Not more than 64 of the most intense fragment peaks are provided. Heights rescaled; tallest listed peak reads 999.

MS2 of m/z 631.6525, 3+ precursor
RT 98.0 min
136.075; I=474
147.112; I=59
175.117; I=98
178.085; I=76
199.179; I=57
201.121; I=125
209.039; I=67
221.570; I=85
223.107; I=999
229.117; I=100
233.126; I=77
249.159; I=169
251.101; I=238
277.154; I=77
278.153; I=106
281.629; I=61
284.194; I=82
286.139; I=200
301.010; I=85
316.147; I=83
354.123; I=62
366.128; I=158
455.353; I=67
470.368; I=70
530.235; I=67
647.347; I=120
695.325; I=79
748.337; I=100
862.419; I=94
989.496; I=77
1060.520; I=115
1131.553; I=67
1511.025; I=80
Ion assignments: 136.08 imm Y | 147.11 y1 | 201.12 internal-DI-CO | 223.11 a2 | 229.12 internal-DI | 251.10 b2 | 278.15 y2 | 284.19 internal-IGL | 286.14 internal-DIG | 366.13 b3 | 530.24 y4 | 748.34 y6 | 989.50 y8 | 1060.52 y9 | 1131.55 y10
Interpretation: SYDIGLIAAQLAFHDMK - very strong
PTMs: none; Calculated monoisotopic mass: 1891.9502 Da; Error: -7.7 ppm; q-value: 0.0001; Protein match: Putative Extracellular ligand-binding receptor (NITMOv2_3703, A0A0K2GGK7); Location: 509-525; Protein's organism: Nitrospira moscoviensis

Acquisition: Source organism: Nitrospira moscoviensis. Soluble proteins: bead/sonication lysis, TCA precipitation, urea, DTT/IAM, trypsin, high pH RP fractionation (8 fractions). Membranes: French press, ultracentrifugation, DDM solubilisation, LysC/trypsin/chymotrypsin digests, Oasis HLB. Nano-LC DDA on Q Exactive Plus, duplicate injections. The sample: run type: fraction series; strain: M-1; genome: NZ_CP011801.1; material: cells; medium: NOB mineral salts medium with nitrite; setting: membrane bioreactor, steady state; extract: soluble protein fraction, high pH reversed-phase fractionated; fraction: high pH fraction 7. Digestion was done with trypsin.